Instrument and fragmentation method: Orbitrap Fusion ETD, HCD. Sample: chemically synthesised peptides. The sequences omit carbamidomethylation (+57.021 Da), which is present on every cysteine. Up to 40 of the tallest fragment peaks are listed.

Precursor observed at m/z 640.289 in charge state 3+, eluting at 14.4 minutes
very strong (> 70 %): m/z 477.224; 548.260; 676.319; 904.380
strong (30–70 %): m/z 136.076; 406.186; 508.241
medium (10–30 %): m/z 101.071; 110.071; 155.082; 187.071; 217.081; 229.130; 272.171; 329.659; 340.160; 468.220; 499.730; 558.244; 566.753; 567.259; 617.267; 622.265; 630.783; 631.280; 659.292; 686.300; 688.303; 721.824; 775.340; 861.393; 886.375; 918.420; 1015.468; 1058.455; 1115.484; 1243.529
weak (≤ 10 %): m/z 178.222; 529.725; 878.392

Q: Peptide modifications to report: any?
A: Nope.

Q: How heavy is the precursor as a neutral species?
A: 1917.845 Da, from (m/z − 1.00728) × 3.

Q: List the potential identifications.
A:
  YGSTAHASEPGGQQAAACR	firm

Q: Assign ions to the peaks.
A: imm(Q) = 101.071; imm(H) = 110.071; imm(Y) = 136.076; internal-PG = 155.082; internal-SE = 217.081; internal-PGGQ = 340.160; y(3) = 406.186; internal-PGGQQ = 468.220; y(4) = 477.224; y(10)-NH3 2+ = 499.730; y(10) 2+ = 508.241; b(11) 2+ = 529.725; y(5) = 548.260; b(12) 2+ = 558.244; b(6) = 617.267; b(13) 2+ = 622.265; y(6)-NH3 = 659.292; y(6) = 676.319; b(14) 2+ = 686.300; b(7) = 688.303; b(15) 2+ = 721.824; b(8) = 775.340; y(8) = 861.393; y(18) 2+ = 878.392; b(9)-H2O = 886.375; b(9) = 904.380; y(9) = 918.420; y(10) = 1015.468; b(11) = 1058.455; b(12) = 1115.484; b(13) = 1243.529

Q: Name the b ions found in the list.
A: b6, b7, b8, b9, b11, b12, b13, b14 and b15.

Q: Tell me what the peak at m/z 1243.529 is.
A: At m/z 1243.529 the ion is b(13), which denotes the first 13 residues (YGSTAHASEPGGQ), charge 1+.

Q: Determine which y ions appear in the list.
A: y3, y4, y5, y6, y8, y9, y10 and y18.